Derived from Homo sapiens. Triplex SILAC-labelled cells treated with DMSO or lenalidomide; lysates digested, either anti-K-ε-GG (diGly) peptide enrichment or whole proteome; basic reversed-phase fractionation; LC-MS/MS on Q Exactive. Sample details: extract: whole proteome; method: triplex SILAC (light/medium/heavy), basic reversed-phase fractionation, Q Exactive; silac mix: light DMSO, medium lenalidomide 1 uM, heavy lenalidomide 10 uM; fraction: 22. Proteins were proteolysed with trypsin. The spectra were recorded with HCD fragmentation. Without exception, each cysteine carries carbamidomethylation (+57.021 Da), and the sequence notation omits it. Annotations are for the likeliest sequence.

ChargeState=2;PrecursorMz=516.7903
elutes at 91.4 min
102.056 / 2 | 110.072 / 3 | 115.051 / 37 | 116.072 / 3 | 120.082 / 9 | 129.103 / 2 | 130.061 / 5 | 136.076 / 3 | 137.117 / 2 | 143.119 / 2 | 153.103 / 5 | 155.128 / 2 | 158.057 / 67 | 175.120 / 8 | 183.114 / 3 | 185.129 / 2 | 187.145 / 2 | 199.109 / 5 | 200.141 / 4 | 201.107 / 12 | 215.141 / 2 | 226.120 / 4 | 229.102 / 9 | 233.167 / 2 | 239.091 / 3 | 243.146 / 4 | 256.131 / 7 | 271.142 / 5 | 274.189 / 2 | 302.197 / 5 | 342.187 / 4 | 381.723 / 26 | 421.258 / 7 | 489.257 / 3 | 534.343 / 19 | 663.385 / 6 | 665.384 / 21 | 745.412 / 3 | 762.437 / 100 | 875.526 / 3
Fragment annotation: 175.120 = y1, 274.189 = y2, 421.258 = y3, 534.343 = y4, 665.384 = y5, 762.437 = y6, 381.723 = y6(2+), 875.526 = y7, 158.057 = b1, 271.142 = b2, 745.412 = y6-NH3, 130.061 = a1, 243.146 = a2, 201.107 = int. PM-CO, 229.102 = int. PM, 342.187 = int. IPM, 489.257 = int. PMLF, 120.082 = immonium F
Candidate peptides:
  (carb)-NIPMLFVR (99%)
Mods: carbamylation on the N-terminus
Monoisotopic mass: 1031.5586 Da
Error: +7.2 ppm
Matched intensity: 74%
Protein: U6 snRNA-associated Sm-like protein LSm3 (LSM3, P62310)
Organism: Homo sapiens